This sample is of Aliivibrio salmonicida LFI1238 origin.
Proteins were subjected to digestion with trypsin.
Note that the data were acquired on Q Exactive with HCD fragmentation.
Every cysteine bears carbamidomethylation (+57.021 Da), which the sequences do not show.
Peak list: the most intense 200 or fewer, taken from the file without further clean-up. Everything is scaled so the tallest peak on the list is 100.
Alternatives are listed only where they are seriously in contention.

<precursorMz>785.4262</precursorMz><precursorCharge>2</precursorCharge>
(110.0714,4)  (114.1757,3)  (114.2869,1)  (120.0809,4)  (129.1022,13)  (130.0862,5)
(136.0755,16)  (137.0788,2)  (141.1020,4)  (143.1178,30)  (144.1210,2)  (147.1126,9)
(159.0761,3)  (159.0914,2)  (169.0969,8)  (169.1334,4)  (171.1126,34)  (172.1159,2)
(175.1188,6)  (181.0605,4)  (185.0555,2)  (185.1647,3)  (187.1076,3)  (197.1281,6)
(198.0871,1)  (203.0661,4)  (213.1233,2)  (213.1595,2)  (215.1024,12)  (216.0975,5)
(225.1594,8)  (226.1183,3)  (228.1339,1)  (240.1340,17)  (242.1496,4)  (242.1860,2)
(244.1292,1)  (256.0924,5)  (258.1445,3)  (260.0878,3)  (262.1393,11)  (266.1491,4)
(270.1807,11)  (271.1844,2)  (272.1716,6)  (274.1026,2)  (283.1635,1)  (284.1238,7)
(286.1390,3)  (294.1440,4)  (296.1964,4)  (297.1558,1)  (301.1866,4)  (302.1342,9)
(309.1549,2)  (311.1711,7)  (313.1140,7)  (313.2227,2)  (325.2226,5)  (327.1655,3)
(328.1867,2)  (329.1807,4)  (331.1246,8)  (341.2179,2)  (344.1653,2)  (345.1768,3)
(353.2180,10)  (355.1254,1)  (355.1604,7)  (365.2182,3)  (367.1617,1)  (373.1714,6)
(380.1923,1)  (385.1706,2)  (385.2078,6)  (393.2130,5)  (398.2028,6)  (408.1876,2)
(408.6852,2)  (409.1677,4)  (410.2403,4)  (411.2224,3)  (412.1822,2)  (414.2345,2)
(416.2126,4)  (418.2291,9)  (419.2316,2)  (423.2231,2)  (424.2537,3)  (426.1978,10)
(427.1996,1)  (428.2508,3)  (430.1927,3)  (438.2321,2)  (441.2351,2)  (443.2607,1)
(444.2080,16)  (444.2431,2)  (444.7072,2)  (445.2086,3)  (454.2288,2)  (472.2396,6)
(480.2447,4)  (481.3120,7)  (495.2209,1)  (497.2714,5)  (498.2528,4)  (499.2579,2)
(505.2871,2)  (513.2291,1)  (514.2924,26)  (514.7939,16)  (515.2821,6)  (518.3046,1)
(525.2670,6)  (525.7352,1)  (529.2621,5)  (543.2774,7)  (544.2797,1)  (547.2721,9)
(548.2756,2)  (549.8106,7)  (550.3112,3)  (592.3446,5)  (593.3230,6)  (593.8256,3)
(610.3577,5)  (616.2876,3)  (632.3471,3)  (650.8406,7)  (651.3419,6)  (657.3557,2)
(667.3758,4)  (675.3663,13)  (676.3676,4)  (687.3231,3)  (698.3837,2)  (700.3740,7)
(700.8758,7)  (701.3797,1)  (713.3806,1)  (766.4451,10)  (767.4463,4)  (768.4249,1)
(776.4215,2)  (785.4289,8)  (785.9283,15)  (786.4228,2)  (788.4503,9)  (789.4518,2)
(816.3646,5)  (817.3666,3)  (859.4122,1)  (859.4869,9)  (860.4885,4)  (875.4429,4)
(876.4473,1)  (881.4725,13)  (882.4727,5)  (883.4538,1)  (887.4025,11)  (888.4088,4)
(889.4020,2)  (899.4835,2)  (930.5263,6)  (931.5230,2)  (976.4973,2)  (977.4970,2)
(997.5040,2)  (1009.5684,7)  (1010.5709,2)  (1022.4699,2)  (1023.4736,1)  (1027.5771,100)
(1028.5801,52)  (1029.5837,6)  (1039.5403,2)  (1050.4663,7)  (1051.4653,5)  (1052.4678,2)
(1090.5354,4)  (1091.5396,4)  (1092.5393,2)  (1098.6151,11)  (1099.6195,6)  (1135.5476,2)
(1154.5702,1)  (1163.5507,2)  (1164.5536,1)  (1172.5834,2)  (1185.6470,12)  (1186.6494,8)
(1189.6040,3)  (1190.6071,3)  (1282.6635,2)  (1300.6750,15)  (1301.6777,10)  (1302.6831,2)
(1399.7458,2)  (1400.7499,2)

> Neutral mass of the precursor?
Using (m/z − 1.00728) × 2, the mass is 1568.838 Da.

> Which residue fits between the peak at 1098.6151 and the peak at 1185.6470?
The step is 87.0319; serine (S) has residue mass 87.0320 and matches it.

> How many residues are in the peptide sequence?
The peptide has 16 residues.

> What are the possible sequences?
1. GLVDSAPAALKEGVDK | 0.99

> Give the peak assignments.
147.1126 -> y1+, 262.1393 -> y2+, 418.2291 -> y4+, 547.2721 -> y5+, 675.3663 -> y6+, 788.4503 -> y7+, 859.4869 -> y8+, 930.5263 -> y9+, 1027.5771 -> y10+, 514.2924 -> y10++, 1098.6151 -> y11+, 549.8106 -> y11++, 1185.6470 -> y12+, 593.3230 -> y12++, 1300.6750 -> y13+, 650.8406 -> y13++, 1399.7458 -> y14+, 700.3740 -> y14++, 171.1126 -> b2+, 270.1807 -> b3+, 385.2078 -> b4+, 472.2396 -> b5+, 543.2774 -> b6+, 129.1022 -> y1-H2O+, 130.0862 -> y1-NH3+, 244.1292 -> y2-H2O+, 529.2621 -> y5-H2O+, 657.3557 -> y6-H2O+, 1009.5684 -> y10-H2O+, 505.2871 -> y10-H2O++, 1282.6635 -> y13-H2O+, 454.2288 -> b5-H2O+, 525.2670 -> b6-H2O+, 143.1178 -> a2+, 242.1860 -> a3+, 444.2431 -> a5+, 515.2821 -> a6+, 776.4215 -> precursor-H2O++, 785.4289 -> precursor++, 141.1020 -> internal AP-CO, 159.0761 -> internal SA, 169.0969 -> internal AP, 185.0555 -> internal DS-H2O, 185.1647 -> internal LV-CO, 187.1076 -> internal VD-CO, 203.0661 -> internal DS, 213.1595 -> internal LV, 215.1024 -> internal VD, 240.1340 -> internal APA, 256.0924 -> internal DSA-H2O, 258.1445 -> internal KE, 274.1026 -> internal DSA, 284.1238 -> internal VDS-H2O, 286.1390 -> internal EGV, 302.1342 -> internal VDS, 311.1711 -> internal APAA, 313.2227 -> internal ALK, 327.1655 -> internal SAPA, 328.1867 -> internal LVD, 353.2180 -> internal PAAL, 373.1714 -> internal VDSA, 414.2345 -> internal KEGV, 428.2508 -> internal LKEG, 481.3120 -> internal PAALK, 610.3577 -> internal PAALKE, 144.1210 -> a2+ 13C, 172.1159 -> b2+ 13C, 271.1844 -> b3+ 13C, 419.2316 -> y4+ 13C, 514.7939 -> y10++ 13C, 544.2797 -> b6+ 13C, 548.2756 -> y5+ 13C, 550.3112 -> y11++ 13C, 593.8256 -> y12++ 13C, 651.3419 -> y13++ 13C, 676.3676 -> y6+ 13C, 700.8758 -> y14++ 13C, 701.3797 -> y14++ 13C2, 785.9283 -> precursor++ 13C, 786.4228 -> precursor++ 13C2, 789.4518 -> y7+ 13C, 860.4885 -> y8+ 13C, 931.5230 -> y9+ 13C, 1010.5709 -> y10-H2O+ 13C, 1028.5801 -> y10+ 13C, 1029.5837 -> y10+ 13C2, 1099.6195 -> y11+ 13C, 1186.6494 -> y12+ 13C, 1301.6777 -> y13+ 13C, 1302.6831 -> y13+ 13C2, 1400.7499 -> y14+ 13C

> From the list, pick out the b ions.
b2, b3, b4, b5 and b6.

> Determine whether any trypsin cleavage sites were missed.
Yes: after K11 (1 in all).

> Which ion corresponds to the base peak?
Assignment for m/z 1027.5771: y10+, i.e. the last 10 residues (PAALKEGVDK), charge 1+.

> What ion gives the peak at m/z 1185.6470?
Ion y12+ is the peak at m/z 1185.6470: the last 12 residues (SAPAALKEGVDK), charge 1+.